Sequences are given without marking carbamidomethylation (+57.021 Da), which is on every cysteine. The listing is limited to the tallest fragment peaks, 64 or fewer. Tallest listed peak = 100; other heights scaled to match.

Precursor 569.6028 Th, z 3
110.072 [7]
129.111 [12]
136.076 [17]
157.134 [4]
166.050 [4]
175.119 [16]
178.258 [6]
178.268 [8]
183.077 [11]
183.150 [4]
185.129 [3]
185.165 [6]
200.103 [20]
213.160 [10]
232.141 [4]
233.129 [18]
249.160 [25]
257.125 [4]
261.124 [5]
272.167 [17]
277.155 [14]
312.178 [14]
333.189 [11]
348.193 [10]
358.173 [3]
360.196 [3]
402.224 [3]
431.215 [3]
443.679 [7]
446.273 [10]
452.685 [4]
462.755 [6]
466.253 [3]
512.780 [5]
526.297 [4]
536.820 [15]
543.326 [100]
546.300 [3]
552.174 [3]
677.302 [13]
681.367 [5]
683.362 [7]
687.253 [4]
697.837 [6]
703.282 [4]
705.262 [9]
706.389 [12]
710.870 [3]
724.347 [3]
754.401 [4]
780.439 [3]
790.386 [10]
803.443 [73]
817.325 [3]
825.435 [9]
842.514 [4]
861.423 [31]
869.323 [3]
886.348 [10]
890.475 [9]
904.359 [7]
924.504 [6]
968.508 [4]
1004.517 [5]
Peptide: AQGTGCQNSPYPLTGR (almost certain, 99%)
Precursor error: +1.4 ppm
Bond coverage: 12 of 15
Organism: Rhizobium etli
Neutral mass: 1705.787 Da
Residues the ladder does not order: A1-Q2, G5-Q7
Peak labels: 136.076 is immonium Y | 175.119 is y1 | 183.077 is b2-NH3 | 200.103 is b2 | 232.141 is y2 | 233.129 is int. PY-CO | 257.125 is b3 | 261.124 is int. PY | 272.167 is y5++ | 333.189 is y3 | 358.173 is b4 | 402.224 is y7++ | 446.273 is y4 | 526.297 is y5-NH3 | 543.326 is y5 | 703.282 is b7 | 706.389 is y6 | 803.443 is y7 | 817.325 is b8 | 886.348 is b9-H2O | 890.475 is y8 | 904.359 is b9 | 1004.517 is y9

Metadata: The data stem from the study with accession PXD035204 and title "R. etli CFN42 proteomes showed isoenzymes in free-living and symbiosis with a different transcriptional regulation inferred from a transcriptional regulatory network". The biological material was derived from Rhizobium etli CFN 42. Conditions of this sample: strain: CFN42; material: free-living cells; setting: free-living culture; time: 6 h growth; medium: minimal medium with ammonium chloride and succinate. Enzyme used for proteolysis: trypsin. Note that the data were acquired on LTQ with HCD fragmentation.